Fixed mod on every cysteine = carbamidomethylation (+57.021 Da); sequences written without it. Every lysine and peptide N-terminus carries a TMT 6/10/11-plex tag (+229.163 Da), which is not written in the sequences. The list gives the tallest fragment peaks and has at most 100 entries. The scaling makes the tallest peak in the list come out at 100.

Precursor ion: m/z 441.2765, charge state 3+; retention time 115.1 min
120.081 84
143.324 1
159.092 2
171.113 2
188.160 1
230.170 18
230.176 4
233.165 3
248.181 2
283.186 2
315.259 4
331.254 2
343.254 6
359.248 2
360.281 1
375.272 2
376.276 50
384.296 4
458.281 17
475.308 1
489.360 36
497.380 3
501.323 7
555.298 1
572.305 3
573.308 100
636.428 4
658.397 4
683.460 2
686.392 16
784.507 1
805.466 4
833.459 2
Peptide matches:
1. LDDLFLK: 99%
Molecular formula: C57[13C]8H106N10[15N]2O16
Theoretical neutral mass: 1320.8059 Da
Intensity explained: 89%
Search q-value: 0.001
Order not shown by the fragments: none
Peak assignments: 376.276 y1, 489.360 y2, 636.428 y3, 343.254 b1, 458.281 b2, 573.308 b3, 686.392 b4, 833.459 b5, 359.248 y1-NH3, 555.298 b3-H2O, 315.259 a1, 658.397 a4, 805.466 a5, 120.081 Imm-F, 230.170 whole tag

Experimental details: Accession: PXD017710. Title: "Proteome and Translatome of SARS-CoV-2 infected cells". Origin (species): Homo sapiens. The sample: run type: fraction series; material: cells; fraction: 6. Enzyme used for proteolysis: trypsin. Instrument = Q Exactive HF; fragmentation = HCD.